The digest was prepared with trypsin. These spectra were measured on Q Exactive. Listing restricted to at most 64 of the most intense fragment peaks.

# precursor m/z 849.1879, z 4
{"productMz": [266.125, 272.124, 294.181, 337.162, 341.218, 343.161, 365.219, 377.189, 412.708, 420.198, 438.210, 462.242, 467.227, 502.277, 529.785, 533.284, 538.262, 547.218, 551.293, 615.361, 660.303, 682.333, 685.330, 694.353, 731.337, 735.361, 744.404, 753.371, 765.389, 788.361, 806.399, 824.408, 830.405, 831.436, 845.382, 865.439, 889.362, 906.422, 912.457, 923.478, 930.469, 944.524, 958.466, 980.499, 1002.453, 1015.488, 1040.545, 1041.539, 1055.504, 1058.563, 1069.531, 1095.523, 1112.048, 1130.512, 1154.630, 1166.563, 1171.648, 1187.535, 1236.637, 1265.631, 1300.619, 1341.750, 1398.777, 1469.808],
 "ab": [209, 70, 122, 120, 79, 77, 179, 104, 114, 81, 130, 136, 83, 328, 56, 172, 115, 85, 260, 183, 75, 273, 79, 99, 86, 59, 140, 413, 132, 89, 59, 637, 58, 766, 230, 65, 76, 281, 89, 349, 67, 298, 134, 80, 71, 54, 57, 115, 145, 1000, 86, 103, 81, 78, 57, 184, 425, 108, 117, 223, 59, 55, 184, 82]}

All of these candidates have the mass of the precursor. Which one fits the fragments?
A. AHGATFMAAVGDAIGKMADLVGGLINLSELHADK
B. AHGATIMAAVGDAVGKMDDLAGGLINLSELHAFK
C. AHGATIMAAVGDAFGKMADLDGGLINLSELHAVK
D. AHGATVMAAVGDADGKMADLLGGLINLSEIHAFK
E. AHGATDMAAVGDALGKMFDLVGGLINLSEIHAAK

B

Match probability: 98%
Fragment annotation:
266.125	b3
272.124	int(VGD)
294.181	y2
337.162	b4
341.218	int(LIN)
343.161	int(AVGD)
365.219	y3
377.189	b8^2+
412.708	b9^2+
420.198	b5-H2O
438.210	b5
462.242	b10^2+
467.227	int(SELH)
502.277	y4
529.785	y9^2+
533.284	b6-H2O
551.293	b6
615.361	y5
682.333	b7
735.361	b8-H2O
744.404	y6
753.371	b8
806.399	b9-H2O
824.408	b9
831.436	y7
906.422	b19^2+
923.478	b10
944.524	y8
980.499	b11
1040.545	y9-H2O
1041.539	y9-NH3
1055.504	b23^2+
1058.563	y9
1095.523	b12
1112.048	b24^2+
1154.630	y10-NH3
1166.563	b13
1171.648	y10
1265.631	b14
1341.750	y12
1398.777	y13
1469.808	y14